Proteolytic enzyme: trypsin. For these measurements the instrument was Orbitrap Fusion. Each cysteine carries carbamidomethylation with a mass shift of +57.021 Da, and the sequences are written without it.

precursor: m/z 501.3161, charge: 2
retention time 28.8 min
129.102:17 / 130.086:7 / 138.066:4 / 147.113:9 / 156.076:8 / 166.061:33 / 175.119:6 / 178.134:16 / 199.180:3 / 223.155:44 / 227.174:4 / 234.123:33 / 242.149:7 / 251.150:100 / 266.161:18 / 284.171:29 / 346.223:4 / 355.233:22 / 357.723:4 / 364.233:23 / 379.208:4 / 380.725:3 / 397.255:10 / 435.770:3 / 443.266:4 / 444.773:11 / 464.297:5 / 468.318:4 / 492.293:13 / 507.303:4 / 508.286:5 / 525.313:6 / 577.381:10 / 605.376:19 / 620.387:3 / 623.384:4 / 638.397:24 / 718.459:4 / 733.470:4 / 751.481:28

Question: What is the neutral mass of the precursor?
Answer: M = (m/z − 1.00728) × 2 = 1000.618 Da.

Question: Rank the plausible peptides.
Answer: LHIIQLHK (high)

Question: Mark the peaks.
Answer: 147.113 is y1; 284.171 is y2; 397.255 is y3; 525.313 is y4; 638.397 is y5; 751.481 is y6; 444.773 is y7^2; 251.150 is b2; 364.233 is b3; 605.376 is b5; 718.459 is b6; 129.102 is y1-H2O; 130.086 is y1-NH3; 266.161 is y2-H2O; 507.303 is y4-H2O; 508.286 is y4-NH3; 346.223 is b3-H2O; 223.155 is a2; 577.381 is a5; 199.180 is internal II-CO; 227.174 is internal II; 242.149 is internal IQ; 355.233 is internal IIQ; 379.208 is internal QLH; 468.318 is internal IIQL; 492.293 is internal HIIQ

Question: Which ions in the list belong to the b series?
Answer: b2, b3, b5 and b6.

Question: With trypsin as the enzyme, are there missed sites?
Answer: There are none.